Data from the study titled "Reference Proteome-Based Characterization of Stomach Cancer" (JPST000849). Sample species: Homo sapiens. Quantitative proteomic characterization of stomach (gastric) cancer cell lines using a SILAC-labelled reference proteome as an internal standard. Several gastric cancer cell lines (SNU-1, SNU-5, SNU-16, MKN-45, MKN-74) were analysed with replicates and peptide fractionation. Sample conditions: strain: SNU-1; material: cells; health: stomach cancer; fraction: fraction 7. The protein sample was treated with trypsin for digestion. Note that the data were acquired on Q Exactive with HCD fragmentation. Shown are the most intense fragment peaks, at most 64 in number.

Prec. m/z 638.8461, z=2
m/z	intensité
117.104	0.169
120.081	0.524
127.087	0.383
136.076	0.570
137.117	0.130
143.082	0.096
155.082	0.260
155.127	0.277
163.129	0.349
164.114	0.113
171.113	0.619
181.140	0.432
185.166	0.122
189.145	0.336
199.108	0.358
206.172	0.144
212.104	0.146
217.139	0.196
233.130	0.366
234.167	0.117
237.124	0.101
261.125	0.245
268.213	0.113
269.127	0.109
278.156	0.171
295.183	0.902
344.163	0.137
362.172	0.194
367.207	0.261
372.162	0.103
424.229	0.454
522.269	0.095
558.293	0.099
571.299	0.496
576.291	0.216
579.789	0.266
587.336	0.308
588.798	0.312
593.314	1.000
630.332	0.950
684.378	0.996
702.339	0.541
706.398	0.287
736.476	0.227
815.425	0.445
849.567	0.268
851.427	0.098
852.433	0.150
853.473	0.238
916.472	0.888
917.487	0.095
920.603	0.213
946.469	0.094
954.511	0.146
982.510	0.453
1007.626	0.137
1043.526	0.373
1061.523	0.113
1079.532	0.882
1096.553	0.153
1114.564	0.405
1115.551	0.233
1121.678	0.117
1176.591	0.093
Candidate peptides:
1. R[Label:13C(6)]APFDLFENR[Label:13C(6)] | 0.99
Modified residues: a heavy SILAC label on R1 and a heavy SILAC label on R10 | Chemical formula: C45[13C]12H85N17O16 | Bond coverage: 8 of 9 | Neutral mass: 1275.678 Da | Stretches of unproven order: F4-D5
Labelled peaks: 120.081 immonium F; 163.129 y1-H2O; 164.114 y1-NH3; 181.140 y1; 206.172 a2; 217.139 b2-NH3; 234.167 b2; 278.156 y2-NH3; 295.183 y2; 424.229 y3; 522.269 y8++; 571.299 y4; 576.291 b5-NH3; 593.314 b5; 630.332 precursor-NH3++; 684.378 y5; 706.398 b6; 853.473 b7; 946.469 y7; 954.511 a8; 982.510 b8; 1043.526 y8; 1079.532 b9-NH3; 1096.553 b9; 1114.564 y9